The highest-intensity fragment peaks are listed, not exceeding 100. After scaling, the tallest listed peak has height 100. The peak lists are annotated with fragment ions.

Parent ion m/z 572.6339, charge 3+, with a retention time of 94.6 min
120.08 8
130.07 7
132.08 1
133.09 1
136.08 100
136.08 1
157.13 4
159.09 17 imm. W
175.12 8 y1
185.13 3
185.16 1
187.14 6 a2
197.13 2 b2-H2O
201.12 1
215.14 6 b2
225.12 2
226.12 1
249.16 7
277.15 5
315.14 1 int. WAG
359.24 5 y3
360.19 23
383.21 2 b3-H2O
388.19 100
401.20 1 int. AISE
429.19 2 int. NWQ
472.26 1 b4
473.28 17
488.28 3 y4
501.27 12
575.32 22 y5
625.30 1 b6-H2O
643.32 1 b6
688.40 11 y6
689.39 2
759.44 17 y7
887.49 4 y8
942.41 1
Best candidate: LTWAGNWQAISEAIR
How sure: firm, 99%
Runners-up: none found
Elemental formula: C78H118N22O22
Precursor mass error: +0.4 ppm
Backbone bonds with an ion: 10 of 14
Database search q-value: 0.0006
From protein: Transcriptional regulator, GntR family (Pden_4995, A1BC11)
Protein positions: 202-216
Residues whose order the peaks leave open: L1-T2, W3-A4, G5-N6, A13-I14

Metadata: This sample is of Paracoccus denitrificans SD1 origin. Sample details: material: cells. Cleavage enzyme: trypsin. Which instrument and fragmentation? Orbitrap Exploris 480 and HCD.